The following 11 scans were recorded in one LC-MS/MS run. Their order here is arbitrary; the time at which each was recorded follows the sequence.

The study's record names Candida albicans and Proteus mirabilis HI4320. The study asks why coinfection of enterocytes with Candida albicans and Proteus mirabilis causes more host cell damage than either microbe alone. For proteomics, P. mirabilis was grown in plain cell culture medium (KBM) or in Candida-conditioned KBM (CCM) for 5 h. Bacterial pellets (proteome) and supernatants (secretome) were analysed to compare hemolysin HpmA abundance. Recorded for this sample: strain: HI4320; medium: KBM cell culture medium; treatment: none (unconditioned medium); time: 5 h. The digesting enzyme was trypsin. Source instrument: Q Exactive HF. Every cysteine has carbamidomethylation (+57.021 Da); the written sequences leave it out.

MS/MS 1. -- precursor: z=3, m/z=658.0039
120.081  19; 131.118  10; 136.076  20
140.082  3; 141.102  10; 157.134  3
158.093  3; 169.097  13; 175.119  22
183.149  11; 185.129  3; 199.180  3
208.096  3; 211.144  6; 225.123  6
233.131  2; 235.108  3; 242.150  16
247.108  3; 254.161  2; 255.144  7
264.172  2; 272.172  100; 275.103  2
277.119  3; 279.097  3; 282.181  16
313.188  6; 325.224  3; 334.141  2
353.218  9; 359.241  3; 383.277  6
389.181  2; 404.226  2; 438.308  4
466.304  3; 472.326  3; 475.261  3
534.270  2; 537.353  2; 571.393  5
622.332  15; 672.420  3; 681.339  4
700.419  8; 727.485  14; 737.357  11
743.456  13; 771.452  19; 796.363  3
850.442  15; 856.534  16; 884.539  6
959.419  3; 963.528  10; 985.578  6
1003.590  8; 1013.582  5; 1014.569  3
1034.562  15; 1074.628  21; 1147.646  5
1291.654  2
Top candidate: IIRPGYAIEYDFFDPR - 99%
Matched peaks: {"Imm-F": 120.081, "Imm-Y": 136.076, "int AI-CO": 157.134, "y1-NH3": 158.093, "y1": 175.119, "int AI": 185.129, "a2": 199.180, "int YA": 235.108, "y2-H2O": 254.161, "y2-NH3": 255.144, "y2": 272.172, "int YD": 279.097, "b3": 383.277, "int PGYA": 389.181, "y4": 534.270, "b5": 537.353, "a6": 672.420, "y5": 681.339, "b6": 700.419, "a7": 743.456, "b7": 771.452, "y6": 796.363, "b8": 884.539, "y7": 959.419, "a9": 985.578, "b9": 1013.582, "b11": 1291.654}
Likely interfering peptide: APIALLDFAASAR (2+), giving b2 169.097, b3 282.181, b4 353.218, y4 404.226, b5 466.304, y5 475.261, y6 622.332, y7 737.357, y8 850.442, y9 963.528, y10 1034.562, y11 1147.646
RT: 143.0 min

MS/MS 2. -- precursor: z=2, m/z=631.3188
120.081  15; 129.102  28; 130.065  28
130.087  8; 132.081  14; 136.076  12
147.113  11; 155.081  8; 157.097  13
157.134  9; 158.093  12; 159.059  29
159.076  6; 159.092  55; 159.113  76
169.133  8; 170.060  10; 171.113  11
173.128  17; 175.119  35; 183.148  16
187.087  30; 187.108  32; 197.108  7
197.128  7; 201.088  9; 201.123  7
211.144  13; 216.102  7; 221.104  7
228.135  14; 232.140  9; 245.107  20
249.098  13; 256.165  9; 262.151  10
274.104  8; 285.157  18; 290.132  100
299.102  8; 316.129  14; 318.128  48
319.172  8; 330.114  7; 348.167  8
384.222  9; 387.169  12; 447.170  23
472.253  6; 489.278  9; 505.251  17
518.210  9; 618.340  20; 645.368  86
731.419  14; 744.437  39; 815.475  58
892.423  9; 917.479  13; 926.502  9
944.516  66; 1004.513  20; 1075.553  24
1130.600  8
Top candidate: MWEAVGVQVSR - 99%
Matched peaks: {"int VG-CO": 129.102, "int VG": 157.097, "y1-NH3": 158.093, "Imm-W": 159.092, "int VS-CO": 159.113, "int AV": 171.113, "y1": 175.119, "int VS": 187.108, "int EA": 201.088, "int VQ": 228.135, "int VGV": 256.165, "y2": 262.151, "int GVQ": 285.157, "a2": 290.132, "int WE": 316.129, "b2": 318.128, "int VGVQ": 384.222, "int WEA": 387.169, "b3": 447.170, "y4-NH3": 472.253, "y4": 489.278, "b4": 518.210, "y6": 645.368, "y7": 744.437, "y8": 815.475, "y9-H2O": 926.502, "y9": 944.516, "y10": 1130.600}
RT: 68.4 min

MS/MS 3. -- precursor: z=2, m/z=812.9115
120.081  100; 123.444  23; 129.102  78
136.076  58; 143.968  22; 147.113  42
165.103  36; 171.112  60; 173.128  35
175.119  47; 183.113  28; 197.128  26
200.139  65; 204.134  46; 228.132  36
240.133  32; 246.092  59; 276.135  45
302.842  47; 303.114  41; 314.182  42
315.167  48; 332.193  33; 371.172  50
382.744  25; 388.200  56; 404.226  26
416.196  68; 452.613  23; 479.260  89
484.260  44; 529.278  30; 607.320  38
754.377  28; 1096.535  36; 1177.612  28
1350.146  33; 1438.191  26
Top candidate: LGMNIVENFQFQGK - 99%
Matched peaks: {"Imm-F": 120.081, "y1-H2O": 129.102, "y1": 147.113, "b2": 171.112, "y2": 204.134, "int GMN": 303.114, "y3-H2O": 314.182, "y3-NH3": 315.167, "y3": 332.193, "a4": 388.200, "b4": 416.196, "y4": 479.260, "b5": 529.278, "y5": 607.320, "y6": 754.377, "y9": 1096.535}
RT: 137.7 min

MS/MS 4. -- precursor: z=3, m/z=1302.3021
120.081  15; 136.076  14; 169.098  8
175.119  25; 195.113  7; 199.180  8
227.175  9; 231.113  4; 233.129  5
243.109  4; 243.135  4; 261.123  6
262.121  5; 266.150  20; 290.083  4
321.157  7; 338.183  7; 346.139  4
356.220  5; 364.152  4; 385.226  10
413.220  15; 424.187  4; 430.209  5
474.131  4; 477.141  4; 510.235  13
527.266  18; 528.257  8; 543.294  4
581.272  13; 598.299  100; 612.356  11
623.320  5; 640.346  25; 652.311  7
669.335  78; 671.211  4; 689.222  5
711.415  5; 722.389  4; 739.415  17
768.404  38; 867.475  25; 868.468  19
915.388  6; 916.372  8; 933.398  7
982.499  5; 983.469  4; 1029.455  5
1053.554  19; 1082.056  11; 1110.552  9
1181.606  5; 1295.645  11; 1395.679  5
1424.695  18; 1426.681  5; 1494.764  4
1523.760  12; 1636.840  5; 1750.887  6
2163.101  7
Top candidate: LIECSDNTLGYFTDIPPAFNLVENQWVVAPYYR - 99%
Matched peaks: {"Imm-F": 120.081, "Imm-Y": 136.076, "int PA": 169.098, "y1": 175.119, "int PP": 195.113, "a2": 199.180, "b2": 227.175, "int PY-CO": 233.129, "int NQ": 243.109, "int IE": 243.135, "int PY": 261.123, "int PPA": 266.150, "y2-NH3": 321.157, "y2": 338.183, "int FTD-H2O": 346.139, "b3": 356.220, "int FTD": 364.152, "int WVV": 385.226, "int PPAF": 413.220, "int PYY": 424.187, "int PAFN": 430.209, "int CSDN": 477.141, "int NQWV": 528.257, "int PAFNL": 543.294, "y4-NH3": 581.272, "y4": 598.299, "int PPAFNL": 640.346, "y5-NH3": 652.311, "y5": 669.335, "y6": 768.404, "y7": 867.475, "b8-H2O": 915.388, "b8-NH3": 916.372, "b8": 933.398, "b9-NH3": 1029.455, "y8": 1053.554, "y18^2": 1082.056, "y9": 1181.606, "y10": 1295.645, "y11": 1424.695, "y12": 1523.760, "y13": 1636.840, "y14": 1750.887, "y18": 2163.101}
RT: 181.1 min

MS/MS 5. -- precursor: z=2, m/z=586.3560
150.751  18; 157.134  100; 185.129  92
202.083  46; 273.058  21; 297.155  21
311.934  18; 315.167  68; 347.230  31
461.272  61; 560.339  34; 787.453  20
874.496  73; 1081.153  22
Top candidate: LAISNLVNSLK - 99%
Matched peaks: {"a2": 157.134, "b2": 185.129, "int SN": 202.083, "int ISN-H2O": 297.155, "int ISN": 315.167, "y3": 347.230, "y4": 461.272, "y5": 560.339, "y7": 787.453, "y8": 874.496}
RT: 120.8 min

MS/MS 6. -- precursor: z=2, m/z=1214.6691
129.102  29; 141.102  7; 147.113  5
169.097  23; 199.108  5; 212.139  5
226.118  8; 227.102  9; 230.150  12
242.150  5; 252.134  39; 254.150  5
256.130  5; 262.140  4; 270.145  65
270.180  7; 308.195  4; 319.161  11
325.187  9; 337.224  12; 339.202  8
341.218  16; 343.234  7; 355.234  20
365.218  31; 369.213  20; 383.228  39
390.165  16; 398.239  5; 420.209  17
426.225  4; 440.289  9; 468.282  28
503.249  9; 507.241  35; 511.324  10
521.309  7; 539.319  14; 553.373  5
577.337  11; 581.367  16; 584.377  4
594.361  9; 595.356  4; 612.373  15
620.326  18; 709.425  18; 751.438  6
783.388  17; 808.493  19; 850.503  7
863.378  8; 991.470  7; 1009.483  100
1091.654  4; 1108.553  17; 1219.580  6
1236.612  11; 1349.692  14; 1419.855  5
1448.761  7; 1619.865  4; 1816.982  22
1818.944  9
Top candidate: TKPATLPTGLVIQVPEYLSTGDK - 98%
Matched peaks: {"y1-H2O": 129.102, "y1": 147.113, "b2-H2O": 212.139, "b2": 230.150, "int PAT-H2O": 252.134, "int PTG": 256.130, "y2": 262.140, "int PAT": 270.145, "int GLV": 270.180, "y3": 319.161, "int QVP": 325.187, "int VIQ": 341.218, "int LPTG": 369.213, "int PATL": 383.228, "int PEY": 390.165, "b4": 398.239, "y4": 420.209, "int VIQV": 440.289, "int PTGLV": 468.282, "int PEYL": 503.249, "y5": 507.241, "int PTGLVI": 581.367, "a6": 584.377, "b6-H2O": 594.361, "b6": 612.373, "y6": 620.326, "b7": 709.425, "y7": 783.388, "y9-H2O": 991.470, "y9": 1009.483, "y10": 1108.553, "y11-NH3": 1219.580, "y11": 1236.612, "y12": 1349.692, "b14": 1419.855, "y13": 1448.761, "y17": 1816.982}
RT: 146.1 min

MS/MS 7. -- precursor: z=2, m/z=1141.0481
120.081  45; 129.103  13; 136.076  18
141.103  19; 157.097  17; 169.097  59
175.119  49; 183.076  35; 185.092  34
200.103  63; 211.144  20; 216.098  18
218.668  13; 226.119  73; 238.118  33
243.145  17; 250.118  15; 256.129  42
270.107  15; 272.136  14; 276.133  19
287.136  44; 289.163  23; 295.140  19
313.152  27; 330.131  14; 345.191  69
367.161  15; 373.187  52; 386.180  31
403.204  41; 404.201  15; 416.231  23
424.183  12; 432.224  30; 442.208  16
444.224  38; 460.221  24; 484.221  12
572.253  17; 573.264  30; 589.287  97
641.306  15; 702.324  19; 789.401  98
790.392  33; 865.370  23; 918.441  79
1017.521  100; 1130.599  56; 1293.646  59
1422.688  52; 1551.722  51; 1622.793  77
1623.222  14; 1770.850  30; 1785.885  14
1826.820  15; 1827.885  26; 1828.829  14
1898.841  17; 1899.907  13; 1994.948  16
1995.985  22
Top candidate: AQSPAGFAEEYIVESIWNNR - 99%
Matched peaks: {"Imm-F": 120.081, "Imm-Y": 136.076, "int PA-CO": 141.103, "int SP-CO": 157.097, "int PA": 169.097, "y1": 175.119, "b2-NH3": 183.076, "int SP": 185.092, "b2": 200.103, "int QS": 216.098, "int PAG": 226.119, "int SPA-H2O": 238.118, "int SPA": 256.129, "b3-NH3": 270.107, "y2-NH3": 272.136, "int AGF": 276.133, "b3": 287.136, "y2": 289.163, "int QSP-H2O": 295.140, "int QSP": 313.152, "int AEE": 330.131, "b4-NH3": 367.161, "int PAGF": 373.187, "y3-NH3": 386.180, "y3": 403.204, "int PAGFA": 444.224, "y4-NH3": 572.253, "int PAGFAE": 573.264, "y4": 589.287, "b7-H2O": 641.306, "y6": 789.401, "y7": 918.441, "y8": 1017.521, "y9": 1130.599, "y10": 1293.646, "y11": 1422.688, "y12": 1551.722, "y13": 1622.793, "y17": 1994.948}
RT: 167.5 min

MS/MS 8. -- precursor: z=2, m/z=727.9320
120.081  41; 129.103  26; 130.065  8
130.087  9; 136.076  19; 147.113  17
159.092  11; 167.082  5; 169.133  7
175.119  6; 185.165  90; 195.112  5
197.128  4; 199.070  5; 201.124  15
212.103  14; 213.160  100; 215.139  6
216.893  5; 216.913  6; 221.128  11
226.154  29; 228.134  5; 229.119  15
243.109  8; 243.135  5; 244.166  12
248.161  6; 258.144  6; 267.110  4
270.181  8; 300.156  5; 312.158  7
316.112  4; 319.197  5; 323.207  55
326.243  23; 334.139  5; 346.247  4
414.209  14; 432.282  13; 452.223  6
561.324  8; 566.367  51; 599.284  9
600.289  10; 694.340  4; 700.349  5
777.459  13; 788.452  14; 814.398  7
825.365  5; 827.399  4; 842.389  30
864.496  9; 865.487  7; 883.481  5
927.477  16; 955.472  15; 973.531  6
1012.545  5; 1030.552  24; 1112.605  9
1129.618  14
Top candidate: IVIVGGGAGGLELATK - 99%
Matched peaks: {"y1-H2O": 129.103, "y1-NH3": 130.087, "y1": 147.113, "a2": 185.165, "b2": 213.160, "int GGL": 228.134, "int GGGA": 243.109, "y2": 248.161, "int IVG": 270.181, "int GLE": 300.156, "y3": 319.197, "b3": 326.243, "y4": 432.282, "y5": 561.324, "y8": 788.452, "y11": 973.531, "y12-H2O": 1012.545, "y12": 1030.552, "y13": 1129.618}
RT: 100.3 min

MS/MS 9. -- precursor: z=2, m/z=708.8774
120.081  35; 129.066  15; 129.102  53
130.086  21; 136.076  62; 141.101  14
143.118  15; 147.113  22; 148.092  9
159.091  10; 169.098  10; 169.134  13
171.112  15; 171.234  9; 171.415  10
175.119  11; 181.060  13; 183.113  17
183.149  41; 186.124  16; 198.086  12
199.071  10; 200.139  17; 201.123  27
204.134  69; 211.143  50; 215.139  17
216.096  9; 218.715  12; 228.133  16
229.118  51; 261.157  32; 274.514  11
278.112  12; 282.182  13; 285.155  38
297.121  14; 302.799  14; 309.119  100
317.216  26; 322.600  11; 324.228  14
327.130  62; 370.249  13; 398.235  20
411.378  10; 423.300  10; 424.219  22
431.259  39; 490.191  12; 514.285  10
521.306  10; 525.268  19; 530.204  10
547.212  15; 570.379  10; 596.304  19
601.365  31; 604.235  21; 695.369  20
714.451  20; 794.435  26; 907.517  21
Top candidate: (-17.03)-QSQYGGVLGINIGK - 99%
Matched peaks: {"y1-H2O": 129.102, "y1-NH3": 130.086, "Imm-Y": 136.076, "y1": 147.113, "b2-H2O": 181.060, "y2-H2O": 186.124, "b2": 199.071, "y2": 204.134, "int YGG": 278.112, "int GIN": 285.155, "b3-H2O": 309.119, "y3": 317.216, "b3": 327.130, "y4": 431.259, "b4": 490.191, "b5": 547.212, "y6": 601.365, "b6": 604.235, "y7": 714.451}
Likely interfering peptide: LDAPLIVVATYGGK (2+), giving b2 229.118, y3 261.157, y4 424.219, y5 525.268, y6 596.304, y7 695.369, y8 794.435, y9 907.517
RT: 140.5 min

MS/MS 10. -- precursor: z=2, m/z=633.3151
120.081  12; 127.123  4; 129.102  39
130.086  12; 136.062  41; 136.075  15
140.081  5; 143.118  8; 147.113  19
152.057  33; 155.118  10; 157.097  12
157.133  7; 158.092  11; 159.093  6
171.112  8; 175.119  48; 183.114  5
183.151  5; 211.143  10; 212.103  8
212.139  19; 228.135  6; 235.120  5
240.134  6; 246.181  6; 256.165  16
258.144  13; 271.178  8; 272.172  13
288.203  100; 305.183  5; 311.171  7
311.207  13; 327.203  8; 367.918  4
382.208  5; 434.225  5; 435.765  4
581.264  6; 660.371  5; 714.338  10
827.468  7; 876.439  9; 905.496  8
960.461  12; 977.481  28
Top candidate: GVVAINMM(+15.99)EGTK - 85% or GVVAINM(+15.99)MEGTK - 10%
The fragments leave the site open.
Matched peaks (best match): {"a2": 129.102, "y1-NH3": 130.086, "y1": 147.113, "b2": 157.097, "b3": 256.165, "y3": 305.183, "b4": 327.203, "y4": 434.225, "y5": 581.264}
RT: 49.3 min

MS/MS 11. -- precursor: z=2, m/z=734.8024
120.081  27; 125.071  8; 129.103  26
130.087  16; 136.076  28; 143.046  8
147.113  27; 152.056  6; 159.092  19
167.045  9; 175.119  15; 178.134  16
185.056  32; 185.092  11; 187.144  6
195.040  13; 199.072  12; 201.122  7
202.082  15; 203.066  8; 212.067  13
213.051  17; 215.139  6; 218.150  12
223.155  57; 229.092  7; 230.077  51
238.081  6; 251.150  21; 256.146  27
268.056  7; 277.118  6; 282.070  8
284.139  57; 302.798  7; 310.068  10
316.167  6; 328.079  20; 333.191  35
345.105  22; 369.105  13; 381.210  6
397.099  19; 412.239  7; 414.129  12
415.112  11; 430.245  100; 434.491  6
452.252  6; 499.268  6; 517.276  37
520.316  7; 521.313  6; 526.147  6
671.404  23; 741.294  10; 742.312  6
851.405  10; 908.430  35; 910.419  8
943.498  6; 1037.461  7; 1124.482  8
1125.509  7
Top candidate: DNDSEGGNYSPWK - 99%
Matched peaks: {"y1-H2O": 129.103, "y1-NH3": 130.087, "Imm-Y": 136.076, "y1": 147.113, "Imm-W": 159.092, "int DS-H2O": 185.056, "int SP": 185.092, "a2": 202.082, "int DS": 203.066, "b2-H2O": 212.067, "b2-NH3": 213.051, "int GGN": 229.092, "b2": 230.077, "int PW-CO": 256.146, "int PW": 284.139, "y2-NH3": 316.167, "b3-NH3": 328.079, "y2": 333.191, "b3": 345.105, "b4-H2O": 414.129, "b4-NH3": 415.112, "y3": 430.245, "y4-H2O": 499.268, "y4": 517.276, "y7": 851.405, "y8": 908.430, "y9": 1037.461}
RT: 48.7 min